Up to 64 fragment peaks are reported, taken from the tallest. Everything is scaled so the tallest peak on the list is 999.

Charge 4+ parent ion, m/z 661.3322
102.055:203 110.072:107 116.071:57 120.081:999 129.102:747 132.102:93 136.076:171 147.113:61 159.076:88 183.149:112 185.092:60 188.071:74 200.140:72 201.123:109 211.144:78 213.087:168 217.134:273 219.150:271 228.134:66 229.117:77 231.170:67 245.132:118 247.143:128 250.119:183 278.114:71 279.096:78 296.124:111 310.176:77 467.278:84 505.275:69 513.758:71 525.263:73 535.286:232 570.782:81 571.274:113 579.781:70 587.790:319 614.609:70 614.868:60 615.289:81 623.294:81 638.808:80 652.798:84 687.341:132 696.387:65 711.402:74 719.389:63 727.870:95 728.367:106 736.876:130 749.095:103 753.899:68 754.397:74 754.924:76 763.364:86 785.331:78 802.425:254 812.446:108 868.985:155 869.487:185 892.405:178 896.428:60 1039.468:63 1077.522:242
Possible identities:
#1 NYKVEEEFPDLSKHNNHMAKVL (probable)
Modifications: none
Molecular formula: C117H180N32O36S
Precursor error: +1.4 ppm
Explained intensity: 36%
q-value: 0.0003
From protein: creatine kinase (C7ASM1)
Position in protein: 13-34
Observed mass: 2641.300 Da
Stretches of unproven order: N1-Y2, K3-V4, L11-N15, N16-K20
Peak labels:
ion	m/z
Imm-E	102.055
Imm-H	110.072
Imm-F	120.081
y1	132.102
Imm-Y	136.076
y2	231.170
a2	250.119
b2	278.114
b4	505.275
y14 3+	535.286
y12 2+	696.387
y13 2+	753.899
y13 2+ isotope	754.397
b6	763.364
y14 2+	802.425
y7	812.446
b7	892.405
b8	1039.468

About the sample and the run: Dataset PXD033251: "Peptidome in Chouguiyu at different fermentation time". In terms of species, the sample is from Siniperca chuatsi. Sample details: material: fermented fish (Chouguiyu); treatment: spontaneous fermentation; time: 8 days fermentation; extract: peptide extract (0.01 M HCl, ethanol deproteinised). Digestion protocol: none (no protease). Instrument: Q Exactive HF (fragmentation by HCD).